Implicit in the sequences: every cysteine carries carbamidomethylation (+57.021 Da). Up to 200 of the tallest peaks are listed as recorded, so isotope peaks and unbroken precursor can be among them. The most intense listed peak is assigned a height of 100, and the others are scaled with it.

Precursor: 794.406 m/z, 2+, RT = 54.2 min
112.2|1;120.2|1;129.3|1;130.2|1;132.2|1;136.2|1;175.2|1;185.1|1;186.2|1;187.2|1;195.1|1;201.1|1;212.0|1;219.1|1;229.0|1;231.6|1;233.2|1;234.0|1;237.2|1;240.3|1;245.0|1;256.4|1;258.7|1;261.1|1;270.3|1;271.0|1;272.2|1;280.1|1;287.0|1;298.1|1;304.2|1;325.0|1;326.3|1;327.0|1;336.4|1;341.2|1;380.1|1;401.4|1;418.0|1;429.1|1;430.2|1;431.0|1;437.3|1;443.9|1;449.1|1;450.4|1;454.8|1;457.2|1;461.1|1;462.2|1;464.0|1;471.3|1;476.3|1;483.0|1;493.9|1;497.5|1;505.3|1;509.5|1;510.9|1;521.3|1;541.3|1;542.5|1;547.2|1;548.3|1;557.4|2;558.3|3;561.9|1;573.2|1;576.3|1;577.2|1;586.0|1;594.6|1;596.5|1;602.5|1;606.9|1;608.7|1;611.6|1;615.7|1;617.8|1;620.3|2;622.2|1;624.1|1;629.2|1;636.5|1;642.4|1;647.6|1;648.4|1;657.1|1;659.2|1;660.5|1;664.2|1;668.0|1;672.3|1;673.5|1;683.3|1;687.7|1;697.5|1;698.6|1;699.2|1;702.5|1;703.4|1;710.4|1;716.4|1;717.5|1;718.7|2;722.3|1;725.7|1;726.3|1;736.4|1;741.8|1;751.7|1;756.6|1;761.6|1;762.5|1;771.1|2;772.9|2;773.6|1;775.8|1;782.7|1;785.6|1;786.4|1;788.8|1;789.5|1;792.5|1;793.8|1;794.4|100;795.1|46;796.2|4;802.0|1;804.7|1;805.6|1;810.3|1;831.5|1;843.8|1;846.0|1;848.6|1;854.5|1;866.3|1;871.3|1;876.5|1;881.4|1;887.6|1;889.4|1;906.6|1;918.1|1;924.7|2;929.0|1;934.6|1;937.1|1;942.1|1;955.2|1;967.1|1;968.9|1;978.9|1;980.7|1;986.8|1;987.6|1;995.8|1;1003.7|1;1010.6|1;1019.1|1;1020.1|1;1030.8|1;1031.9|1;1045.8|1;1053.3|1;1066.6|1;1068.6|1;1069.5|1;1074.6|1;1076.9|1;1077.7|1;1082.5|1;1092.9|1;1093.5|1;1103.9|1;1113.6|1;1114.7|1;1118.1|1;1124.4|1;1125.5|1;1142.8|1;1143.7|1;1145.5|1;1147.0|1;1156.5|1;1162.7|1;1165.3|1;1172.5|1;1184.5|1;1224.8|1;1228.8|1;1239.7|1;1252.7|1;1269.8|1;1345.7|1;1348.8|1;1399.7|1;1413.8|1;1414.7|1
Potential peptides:
#1 [Gln->pyro-Glu]-QGYPFAQVRPTGQR, 0.99
Theoretical neutral mass: 1586.7954 Da | Intensity explained: 5% | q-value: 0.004 | From protein: Outer membrane protein assembly factor BamA (bamA, A0A2N9ASX0) | Location: 329-342
Matched peaks:
- 112.2: b1
- 120.2: F immonium
- 136.2: Y immonium
- 175.2: y1
- 304.2: a3
- 429.1: b4
- 461.1: y4
- 558.3: y5
- 576.3: b5
- 710.4: y12²⁺
- 785.6: prec-H2O²⁺
- 1413.8: b13
- 1414.7: b13 M+1

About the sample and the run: Species sampled: Methylorubrum extorquens PA1. Sample details: strain: PA1; material: bacterial cells. Digestion was done with trypsin. Instrument: Orbitrap Fusion, HCD. The fragment scans are low resolution (about ±0.5 m/z).